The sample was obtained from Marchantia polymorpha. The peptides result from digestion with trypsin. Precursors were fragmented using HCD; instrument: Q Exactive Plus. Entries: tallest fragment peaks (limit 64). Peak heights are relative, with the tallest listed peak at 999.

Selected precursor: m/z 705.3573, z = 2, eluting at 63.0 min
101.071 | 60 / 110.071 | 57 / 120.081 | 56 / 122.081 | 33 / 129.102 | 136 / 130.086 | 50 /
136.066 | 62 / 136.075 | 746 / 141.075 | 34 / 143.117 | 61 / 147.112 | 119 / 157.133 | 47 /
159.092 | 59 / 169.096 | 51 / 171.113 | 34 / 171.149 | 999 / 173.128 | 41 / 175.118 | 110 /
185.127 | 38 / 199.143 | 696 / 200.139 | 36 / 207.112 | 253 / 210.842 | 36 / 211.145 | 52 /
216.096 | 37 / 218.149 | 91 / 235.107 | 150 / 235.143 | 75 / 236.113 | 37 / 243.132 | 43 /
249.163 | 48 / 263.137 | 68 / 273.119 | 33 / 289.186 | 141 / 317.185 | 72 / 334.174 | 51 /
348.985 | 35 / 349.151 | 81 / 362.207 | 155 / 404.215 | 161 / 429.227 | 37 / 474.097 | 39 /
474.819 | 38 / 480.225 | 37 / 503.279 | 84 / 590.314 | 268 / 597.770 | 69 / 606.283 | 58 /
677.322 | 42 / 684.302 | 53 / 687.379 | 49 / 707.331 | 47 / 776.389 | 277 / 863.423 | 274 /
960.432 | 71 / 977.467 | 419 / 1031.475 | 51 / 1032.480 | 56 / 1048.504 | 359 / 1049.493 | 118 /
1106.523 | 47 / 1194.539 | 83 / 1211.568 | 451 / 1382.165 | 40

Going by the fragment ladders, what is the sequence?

Taking the precursor at m/z 705.3573 with its charge of 2+, we get a neutral mass of 1408.700 Da.

y series, C-terminal end first, starting from the mass of water plus a proton (19.018):
y1 147.112: +128.094 = K
y2 218.149: +71.037 = A
y3 289.186: +71.037 = A
y4 404.215: +115.029 = D
y5 503.279: +99.064 = V
y6 590.314: +87.035 = S
y7 776.389: +186.075 = W
y8 863.423: +87.034 = S
y9 977.467: +114.044 = N
y10 1048.504: +71.037 = A
y11 1211.568: +163.064 = Y
From the last y ion up to MH+: 198.14 = a mass that would fit V + V

Take a proton (1.007) as the start and read the b series from the N-terminus:
b2 199.143: +198.136 = a mass that would fit V + V
b3 362.207: +163.064 = Y

That gives [198.136]YANSWSVDAAK; these steps do not settle the rest.

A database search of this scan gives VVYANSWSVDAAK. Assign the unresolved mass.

The gap of 198.136 is VV, calculated 198.137.
Calculated mass 1408.699 Da; observed 1408.700 Da.

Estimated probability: 99%
Peaks accounted for: y1-H2O (129.102) | y1-NH3 (130.086) | immonium Y (136.075) | y1 (147.112) | immonium W (159.092) | a2 (171.149) | b2 (199.143) | y2-H2O (200.139) | internal YA-CO (207.112) | y2 (218.149) | internal YA (235.107) | internal VY-CO (235.143) | internal YA M+1 (236.113) | internal VY (263.137) | internal ANS (273.119) | y3 (289.186) | internal VYA (334.174) | internal YAN (349.151) | b3 (362.207) | y4 (404.215) | y5 (503.279) | y6 (590.314) | y11-NH3^2 (597.770) | y11^2 (606.283) | y7 (776.389) | y8 (863.423) | y9-NH3 (960.432) | y9 (977.467) | y10-NH3 (1031.475) | y10-NH3 M+1 (1032.480) | y10 (1048.504) | y11-NH3 (1194.539) | y11 (1211.568)